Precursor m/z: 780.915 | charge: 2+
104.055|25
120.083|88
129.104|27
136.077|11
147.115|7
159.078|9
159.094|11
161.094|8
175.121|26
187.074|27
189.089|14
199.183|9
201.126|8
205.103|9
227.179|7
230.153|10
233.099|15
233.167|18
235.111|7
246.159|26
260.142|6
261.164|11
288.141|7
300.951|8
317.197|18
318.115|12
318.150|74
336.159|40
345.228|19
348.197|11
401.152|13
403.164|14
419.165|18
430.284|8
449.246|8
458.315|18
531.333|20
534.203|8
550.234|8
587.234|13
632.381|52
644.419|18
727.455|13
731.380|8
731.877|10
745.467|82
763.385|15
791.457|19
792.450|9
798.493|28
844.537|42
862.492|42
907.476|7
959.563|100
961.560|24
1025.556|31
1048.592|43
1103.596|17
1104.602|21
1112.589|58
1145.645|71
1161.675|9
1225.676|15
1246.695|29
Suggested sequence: TSFLSYAM[+15.9949]SVIVAR (near certain)
Formula: C70H113N17O21S | Monoisotopic mass: 1559.8018 Da | Observed mass: 1559.815 Da | Order taken from the database: T1-S2, S9-V10
Assigned peaks: 104.055: Imm-M; 120.083: Imm-F; 136.077: Imm-Y; 161.094: a2; 175.121: y1; 189.089: b2; 246.159: y2; 318.150: b3-H2O; 336.159: b3; 345.228: y3; 348.197: internal-SFL; 449.246: b4; 458.315: y4; 644.419: y6; 727.455: y7-CH4SO; 791.457: y7; 798.493: y8-CH4SO; 862.492: y8; 961.560: y9-CH4SO; 1025.556: y9; 1048.592: y10-CH4SO; 1112.589: y10; 1161.675: y11-CH4SO; 1225.676: y11

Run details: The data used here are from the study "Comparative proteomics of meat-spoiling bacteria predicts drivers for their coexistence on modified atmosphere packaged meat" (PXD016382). Sample conditions: material: bacterial cells; medium: meat simulation medium; time: exponential growth phase. Protein digestion was performed with trypsin. The instrument in this experiment was Q Exactive HF-X; ions were fragmented by HCD.